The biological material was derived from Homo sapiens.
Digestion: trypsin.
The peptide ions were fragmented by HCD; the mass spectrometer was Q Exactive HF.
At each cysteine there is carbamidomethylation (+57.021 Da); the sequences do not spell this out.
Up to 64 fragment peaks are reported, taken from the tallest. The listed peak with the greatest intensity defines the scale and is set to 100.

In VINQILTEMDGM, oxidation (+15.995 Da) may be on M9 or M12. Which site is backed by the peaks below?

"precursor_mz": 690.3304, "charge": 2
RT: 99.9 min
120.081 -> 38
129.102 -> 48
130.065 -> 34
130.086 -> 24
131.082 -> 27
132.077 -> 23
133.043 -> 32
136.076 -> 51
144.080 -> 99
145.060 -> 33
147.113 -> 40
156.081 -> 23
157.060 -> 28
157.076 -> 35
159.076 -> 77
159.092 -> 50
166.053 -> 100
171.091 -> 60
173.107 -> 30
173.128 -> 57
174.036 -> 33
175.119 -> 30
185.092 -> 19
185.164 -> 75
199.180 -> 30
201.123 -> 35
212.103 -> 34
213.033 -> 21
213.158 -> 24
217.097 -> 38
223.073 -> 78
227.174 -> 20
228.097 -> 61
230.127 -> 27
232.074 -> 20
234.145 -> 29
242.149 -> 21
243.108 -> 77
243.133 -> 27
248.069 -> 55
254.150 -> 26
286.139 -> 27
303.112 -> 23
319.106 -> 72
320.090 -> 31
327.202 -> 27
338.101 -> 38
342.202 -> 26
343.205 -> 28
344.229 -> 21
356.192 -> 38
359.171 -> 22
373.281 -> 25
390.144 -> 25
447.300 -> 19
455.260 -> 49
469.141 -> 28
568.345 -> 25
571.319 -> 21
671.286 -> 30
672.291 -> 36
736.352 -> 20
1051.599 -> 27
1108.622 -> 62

Checked against y1 at 166.053, y2 at 223.073 and y3 at 338.101: M12 fits, no fit for M9. The modified residue is M12: VINQILTEMDGM(ox).

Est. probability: 99%
Explained peaks:
y1 166.05
y2 223.07
y2-CH4SO 159.08
a2 185.16
b4 455.26
y3 338.10
y3-H2O 320.09
y4 469.14
b3 327.20
b5 568.35
b2 213.16